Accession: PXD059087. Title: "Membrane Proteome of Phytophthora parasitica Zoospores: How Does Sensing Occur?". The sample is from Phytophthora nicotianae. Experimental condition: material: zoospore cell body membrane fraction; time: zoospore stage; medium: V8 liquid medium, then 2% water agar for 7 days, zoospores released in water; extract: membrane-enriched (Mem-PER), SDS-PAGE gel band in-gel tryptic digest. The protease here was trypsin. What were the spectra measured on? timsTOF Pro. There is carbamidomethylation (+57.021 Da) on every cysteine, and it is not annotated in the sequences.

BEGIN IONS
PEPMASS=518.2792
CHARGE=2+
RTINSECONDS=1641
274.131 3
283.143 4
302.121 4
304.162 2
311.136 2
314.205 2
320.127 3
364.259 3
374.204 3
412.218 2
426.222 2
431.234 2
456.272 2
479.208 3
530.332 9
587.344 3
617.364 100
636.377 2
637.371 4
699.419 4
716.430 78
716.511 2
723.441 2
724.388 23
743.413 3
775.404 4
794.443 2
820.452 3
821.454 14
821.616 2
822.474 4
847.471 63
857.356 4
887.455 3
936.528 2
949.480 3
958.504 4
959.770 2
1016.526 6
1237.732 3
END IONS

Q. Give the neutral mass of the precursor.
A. Applying (m/z − 1.00728) × 2 yields 1034.544 Da.

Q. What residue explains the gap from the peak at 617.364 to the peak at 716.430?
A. The gap comes to 99.066. The residue that fits is valine (V), residue mass 99.068.

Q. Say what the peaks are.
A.
- y2 +ER, 304.162
- y4 +LL, 530.332
- y5 +S, 617.364
- y6 +V, 716.430
- y7 +M, 847.471
- b3 +STM, 320.127
- b3-H2O, 302.121
- internal SLL, 314.205
- internal MVSL, 431.234

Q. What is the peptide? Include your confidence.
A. STMVSLLER (99%)